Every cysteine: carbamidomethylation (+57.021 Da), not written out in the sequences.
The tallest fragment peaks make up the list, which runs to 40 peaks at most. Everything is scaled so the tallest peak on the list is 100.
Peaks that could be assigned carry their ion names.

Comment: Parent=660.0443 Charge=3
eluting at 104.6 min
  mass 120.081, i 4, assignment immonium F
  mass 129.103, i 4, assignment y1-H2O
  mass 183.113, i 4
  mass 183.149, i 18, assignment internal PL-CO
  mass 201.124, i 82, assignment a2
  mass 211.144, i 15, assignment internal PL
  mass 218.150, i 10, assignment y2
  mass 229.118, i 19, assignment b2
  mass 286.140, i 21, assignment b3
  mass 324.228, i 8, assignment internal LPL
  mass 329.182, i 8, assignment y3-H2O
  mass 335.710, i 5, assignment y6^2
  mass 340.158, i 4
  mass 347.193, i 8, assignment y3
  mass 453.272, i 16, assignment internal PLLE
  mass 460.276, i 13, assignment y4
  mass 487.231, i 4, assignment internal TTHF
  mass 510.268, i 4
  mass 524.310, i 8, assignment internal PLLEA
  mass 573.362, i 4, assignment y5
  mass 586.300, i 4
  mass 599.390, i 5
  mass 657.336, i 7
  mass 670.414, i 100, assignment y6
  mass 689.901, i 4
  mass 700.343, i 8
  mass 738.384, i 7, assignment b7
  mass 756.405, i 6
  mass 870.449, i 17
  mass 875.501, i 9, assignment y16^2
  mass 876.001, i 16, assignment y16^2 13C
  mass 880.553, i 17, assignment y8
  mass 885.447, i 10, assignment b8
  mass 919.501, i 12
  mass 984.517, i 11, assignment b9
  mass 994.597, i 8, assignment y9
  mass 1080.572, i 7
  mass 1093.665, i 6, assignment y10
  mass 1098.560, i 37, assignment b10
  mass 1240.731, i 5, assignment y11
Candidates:
* DLGLTTHFVNPLPLLEAK (good, 90%)
Elemental formula: C92H148N22O26; Share of listed intensity explained: 85%; Bonds covered: 11 of 17; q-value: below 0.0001; Observed mass: 1977.111 Da; Residues whose order the peaks leave open: D1-L2, L4-H7, P11-L12, A17-K18

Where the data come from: The sample was obtained from Moorella thermoacetica ATCC 39073. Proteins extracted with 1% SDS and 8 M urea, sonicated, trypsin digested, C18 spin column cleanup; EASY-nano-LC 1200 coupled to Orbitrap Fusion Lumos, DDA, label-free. Conditions of this sample: strain: ATCC 39073. The peptides come from proteins digested with trypsin. Instrument and fragmentation method: Orbitrap Fusion Lumos, HCD.